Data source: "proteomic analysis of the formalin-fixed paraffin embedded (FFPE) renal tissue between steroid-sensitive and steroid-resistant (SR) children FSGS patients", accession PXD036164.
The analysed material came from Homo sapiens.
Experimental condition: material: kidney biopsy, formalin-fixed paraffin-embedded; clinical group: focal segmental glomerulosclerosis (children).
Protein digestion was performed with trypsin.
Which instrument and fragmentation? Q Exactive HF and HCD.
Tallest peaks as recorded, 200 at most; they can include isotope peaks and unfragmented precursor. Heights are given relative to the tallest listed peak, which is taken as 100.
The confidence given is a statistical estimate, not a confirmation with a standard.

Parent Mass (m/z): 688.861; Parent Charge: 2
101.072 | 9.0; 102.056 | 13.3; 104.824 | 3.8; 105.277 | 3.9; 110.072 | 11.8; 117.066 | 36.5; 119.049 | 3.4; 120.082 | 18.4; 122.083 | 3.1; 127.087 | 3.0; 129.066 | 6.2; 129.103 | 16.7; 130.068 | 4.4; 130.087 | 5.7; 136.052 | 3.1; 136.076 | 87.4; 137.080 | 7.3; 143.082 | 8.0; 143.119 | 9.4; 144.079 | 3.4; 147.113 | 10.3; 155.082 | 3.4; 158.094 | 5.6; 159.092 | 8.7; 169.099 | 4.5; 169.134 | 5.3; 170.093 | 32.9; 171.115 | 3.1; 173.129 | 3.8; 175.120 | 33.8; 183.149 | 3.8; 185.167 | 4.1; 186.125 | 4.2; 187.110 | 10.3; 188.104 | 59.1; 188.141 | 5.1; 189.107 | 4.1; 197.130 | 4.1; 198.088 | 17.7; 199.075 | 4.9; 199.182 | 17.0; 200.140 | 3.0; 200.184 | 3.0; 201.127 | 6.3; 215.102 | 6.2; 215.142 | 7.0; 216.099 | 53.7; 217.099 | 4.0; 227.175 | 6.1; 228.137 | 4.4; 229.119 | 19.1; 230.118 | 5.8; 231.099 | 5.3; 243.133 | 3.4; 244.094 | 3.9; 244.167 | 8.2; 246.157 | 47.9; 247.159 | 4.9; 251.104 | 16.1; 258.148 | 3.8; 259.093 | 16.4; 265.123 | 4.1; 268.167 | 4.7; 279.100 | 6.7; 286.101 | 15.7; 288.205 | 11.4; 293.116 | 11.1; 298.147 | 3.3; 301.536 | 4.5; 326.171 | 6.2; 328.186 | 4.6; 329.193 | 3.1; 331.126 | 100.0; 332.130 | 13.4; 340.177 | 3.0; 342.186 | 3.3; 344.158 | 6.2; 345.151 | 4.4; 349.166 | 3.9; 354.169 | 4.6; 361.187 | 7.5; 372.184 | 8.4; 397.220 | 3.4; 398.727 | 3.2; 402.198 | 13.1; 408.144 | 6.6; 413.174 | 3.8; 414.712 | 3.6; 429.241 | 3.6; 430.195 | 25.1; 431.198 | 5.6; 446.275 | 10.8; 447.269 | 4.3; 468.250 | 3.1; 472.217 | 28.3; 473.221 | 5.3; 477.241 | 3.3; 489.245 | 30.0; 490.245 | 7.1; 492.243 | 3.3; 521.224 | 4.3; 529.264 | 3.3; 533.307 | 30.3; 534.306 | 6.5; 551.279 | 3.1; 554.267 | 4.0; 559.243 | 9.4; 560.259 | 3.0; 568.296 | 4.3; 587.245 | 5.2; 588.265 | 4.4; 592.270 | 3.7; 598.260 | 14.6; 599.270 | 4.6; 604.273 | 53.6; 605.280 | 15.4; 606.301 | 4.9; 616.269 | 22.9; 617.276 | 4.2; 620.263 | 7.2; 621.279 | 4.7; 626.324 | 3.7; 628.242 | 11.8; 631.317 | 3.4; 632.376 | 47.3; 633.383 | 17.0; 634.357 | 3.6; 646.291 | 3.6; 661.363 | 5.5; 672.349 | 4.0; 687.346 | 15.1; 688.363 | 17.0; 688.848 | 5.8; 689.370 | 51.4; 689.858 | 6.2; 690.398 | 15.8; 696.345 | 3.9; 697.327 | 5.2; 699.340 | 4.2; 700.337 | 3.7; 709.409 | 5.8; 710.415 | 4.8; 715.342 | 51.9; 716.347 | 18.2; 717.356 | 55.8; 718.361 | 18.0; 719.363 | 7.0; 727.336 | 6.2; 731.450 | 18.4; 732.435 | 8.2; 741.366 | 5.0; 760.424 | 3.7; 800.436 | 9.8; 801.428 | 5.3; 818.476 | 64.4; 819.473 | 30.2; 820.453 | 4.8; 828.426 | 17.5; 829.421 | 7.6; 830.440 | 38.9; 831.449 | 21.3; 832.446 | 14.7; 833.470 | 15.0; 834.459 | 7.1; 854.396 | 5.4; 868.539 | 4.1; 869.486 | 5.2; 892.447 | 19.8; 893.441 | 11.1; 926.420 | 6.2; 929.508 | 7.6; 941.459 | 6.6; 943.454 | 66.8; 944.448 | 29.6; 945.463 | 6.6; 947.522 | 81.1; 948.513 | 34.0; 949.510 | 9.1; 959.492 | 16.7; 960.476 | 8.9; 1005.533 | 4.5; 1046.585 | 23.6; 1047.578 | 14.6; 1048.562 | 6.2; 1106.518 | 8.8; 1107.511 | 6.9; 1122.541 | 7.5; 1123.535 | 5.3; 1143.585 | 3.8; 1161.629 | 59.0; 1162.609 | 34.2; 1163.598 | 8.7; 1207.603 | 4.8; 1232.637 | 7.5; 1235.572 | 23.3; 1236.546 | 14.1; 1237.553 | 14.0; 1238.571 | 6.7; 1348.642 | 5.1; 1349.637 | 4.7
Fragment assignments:
175.120  y1
288.205  y2
446.275  y4
533.307  y5
632.376  y6
731.450  y7
818.476  y8
947.522  y9
1046.585  y10
1161.629  y11
216.099  b2
331.126  b3
430.195  b4
559.243  b5
158.094  y1-NH3
929.508  y9-H2O
198.088  b2-H2O
727.336  b7-H2O
117.066  a1
188.104  a2
402.198  a4
102.056  immonium E
189.107  a2 isotope
332.130  b3 isotope
431.198  b4 isotope
534.306  y5 isotope
633.383  y6 isotope
819.473  y8 isotope
Top candidate: [Carbamidomethyl]-SADVESVVSGTLR
Probability: 70%
Measured neutral mass: 1375.707 Da